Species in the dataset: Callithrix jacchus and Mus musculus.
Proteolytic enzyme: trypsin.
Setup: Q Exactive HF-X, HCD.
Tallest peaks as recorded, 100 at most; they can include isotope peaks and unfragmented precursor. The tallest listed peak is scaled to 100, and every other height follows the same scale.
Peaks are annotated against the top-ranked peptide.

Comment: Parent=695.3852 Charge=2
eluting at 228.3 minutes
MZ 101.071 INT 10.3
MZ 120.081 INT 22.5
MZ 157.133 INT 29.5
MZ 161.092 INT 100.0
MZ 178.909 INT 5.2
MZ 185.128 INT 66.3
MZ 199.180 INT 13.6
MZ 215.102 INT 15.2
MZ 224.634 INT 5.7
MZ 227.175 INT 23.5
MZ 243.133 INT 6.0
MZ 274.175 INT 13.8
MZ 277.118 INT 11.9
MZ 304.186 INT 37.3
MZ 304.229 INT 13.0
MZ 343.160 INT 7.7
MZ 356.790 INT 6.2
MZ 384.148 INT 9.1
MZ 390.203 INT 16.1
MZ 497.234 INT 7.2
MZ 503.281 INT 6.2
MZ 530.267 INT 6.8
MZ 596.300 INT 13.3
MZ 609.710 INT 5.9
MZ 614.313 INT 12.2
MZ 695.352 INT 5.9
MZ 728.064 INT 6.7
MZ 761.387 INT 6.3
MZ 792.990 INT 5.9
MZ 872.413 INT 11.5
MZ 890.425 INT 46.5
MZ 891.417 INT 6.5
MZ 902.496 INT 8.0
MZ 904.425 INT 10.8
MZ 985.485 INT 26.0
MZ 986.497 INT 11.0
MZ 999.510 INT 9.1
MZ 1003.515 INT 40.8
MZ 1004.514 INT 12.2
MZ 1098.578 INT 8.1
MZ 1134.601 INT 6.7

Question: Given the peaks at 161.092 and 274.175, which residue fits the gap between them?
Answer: The interval measures 113.083 and matches leucine or isoleucine (L/I), residue mass 113.084.

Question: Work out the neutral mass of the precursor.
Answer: 1388.756 Da; that is (m/z − 1.00728) times 2.

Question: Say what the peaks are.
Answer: y2 +AA at 161.092, y3 +L at 274.175, b2 +VD at 215.102, b3 +Q at 343.160, b6 +GTL at 614.313, b7 +F at 761.387, b8 +E at 890.425, b9 +L at 1003.515, b6-18 at 596.300, b8-18 at 872.413, b10-18 at 1098.578, internal LA-28 at 157.133, internal LA at 185.128, internal LI-28 at 199.180, internal LI at 227.175, internal EL at 243.133, internal FE at 277.118, internal LFE at 390.203, Imm-Q at 101.071, Imm-F at 120.081, b9 iso1 at 1004.514

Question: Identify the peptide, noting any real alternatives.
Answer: VDQGTLFELILAA (secure)

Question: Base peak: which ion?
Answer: You are looking at y2 at m/z 161.092, which corresponds to the last 2 residues (AA), charge 1+.

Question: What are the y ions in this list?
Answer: y2 and y3.

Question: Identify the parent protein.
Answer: S-phase kinase-associated protein 1 (Skp1, Q9WTX5, Mus musculus), residues 95 to 107 (other genes whose proteins hold it: 1).